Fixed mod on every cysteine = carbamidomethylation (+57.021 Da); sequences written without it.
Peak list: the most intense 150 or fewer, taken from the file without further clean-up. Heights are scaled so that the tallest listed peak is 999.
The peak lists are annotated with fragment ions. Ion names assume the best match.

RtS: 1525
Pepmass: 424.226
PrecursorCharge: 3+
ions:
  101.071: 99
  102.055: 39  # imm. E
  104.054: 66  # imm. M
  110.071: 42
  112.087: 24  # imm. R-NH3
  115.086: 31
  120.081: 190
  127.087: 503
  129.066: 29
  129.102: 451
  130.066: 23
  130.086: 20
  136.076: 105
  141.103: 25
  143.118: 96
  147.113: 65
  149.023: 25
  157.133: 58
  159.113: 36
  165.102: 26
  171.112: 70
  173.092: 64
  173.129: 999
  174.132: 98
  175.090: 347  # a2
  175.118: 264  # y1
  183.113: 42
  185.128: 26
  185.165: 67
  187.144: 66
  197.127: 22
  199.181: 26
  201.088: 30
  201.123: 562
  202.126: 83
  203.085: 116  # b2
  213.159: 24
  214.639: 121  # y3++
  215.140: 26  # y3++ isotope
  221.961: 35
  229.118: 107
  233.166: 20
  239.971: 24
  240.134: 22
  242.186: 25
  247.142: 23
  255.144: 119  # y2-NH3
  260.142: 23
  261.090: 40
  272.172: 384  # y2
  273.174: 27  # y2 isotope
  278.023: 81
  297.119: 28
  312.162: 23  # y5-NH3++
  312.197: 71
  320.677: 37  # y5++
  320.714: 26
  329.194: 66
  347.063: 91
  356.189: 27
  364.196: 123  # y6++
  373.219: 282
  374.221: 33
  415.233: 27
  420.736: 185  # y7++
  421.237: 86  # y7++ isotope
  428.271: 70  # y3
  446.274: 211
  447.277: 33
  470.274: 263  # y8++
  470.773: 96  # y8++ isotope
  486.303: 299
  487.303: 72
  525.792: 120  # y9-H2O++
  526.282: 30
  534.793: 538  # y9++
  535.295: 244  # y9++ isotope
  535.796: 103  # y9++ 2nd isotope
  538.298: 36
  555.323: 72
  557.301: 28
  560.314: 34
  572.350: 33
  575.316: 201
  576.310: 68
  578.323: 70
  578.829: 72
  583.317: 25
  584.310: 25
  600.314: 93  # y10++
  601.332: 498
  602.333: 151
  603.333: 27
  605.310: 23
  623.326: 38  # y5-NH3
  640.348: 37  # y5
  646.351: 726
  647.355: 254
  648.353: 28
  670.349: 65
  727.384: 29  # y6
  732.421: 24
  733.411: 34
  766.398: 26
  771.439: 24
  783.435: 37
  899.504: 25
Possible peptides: {"AMEVLSPDRPR": "99%"}
Modified residues: none
Formula: C53H91N17O17S
Theoretical neutral mass: 1269.6500 Da
From protein: LexA repressor (lexA, Q0RDY1)
Residues whose order the peaks leave open: P7-D8
Likely also present: IKQQGLDITPR, 3+, precursor 423.58. Ions: b2 = 242.19, y3 = 373.22, y4 = 486.30, b5 = 555.32, y5 = 601.33, y7 = 771.44, b7 = 783.44

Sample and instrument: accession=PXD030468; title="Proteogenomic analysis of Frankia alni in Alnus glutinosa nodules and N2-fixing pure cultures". Source species: Frankia alni. Recorded for this sample: strain: ACN14a. Proteins were proteolysed with trypsin. Recorded on Q Exactive HF.